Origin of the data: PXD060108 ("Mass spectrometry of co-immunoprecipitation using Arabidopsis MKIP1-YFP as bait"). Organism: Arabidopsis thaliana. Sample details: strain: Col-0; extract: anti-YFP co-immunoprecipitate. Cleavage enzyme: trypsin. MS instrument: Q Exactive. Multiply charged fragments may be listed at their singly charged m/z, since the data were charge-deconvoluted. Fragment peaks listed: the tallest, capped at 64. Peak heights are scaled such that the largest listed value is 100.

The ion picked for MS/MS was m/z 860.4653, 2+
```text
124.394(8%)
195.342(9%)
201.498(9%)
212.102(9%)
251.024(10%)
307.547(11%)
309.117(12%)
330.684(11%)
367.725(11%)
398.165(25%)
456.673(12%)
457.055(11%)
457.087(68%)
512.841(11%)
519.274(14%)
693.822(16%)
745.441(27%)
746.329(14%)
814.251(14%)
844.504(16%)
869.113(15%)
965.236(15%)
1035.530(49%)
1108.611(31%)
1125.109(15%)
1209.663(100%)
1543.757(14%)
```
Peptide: NPDAITYTVLIDSLGK
Probability correct: 90%
Not ruled out: none
Chemical formula: C77H126N18O26; Explained intensity: 42%; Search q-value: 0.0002; Measured neutral mass: 1718.916 Da
Ion assignments: 212.102 (b2), 309.117 (b3-H2O), 398.165 (b4), 519.274 (y5), 745.441 (y7), 844.504 (y8), 1108.611 (y10), 1209.663 (y11)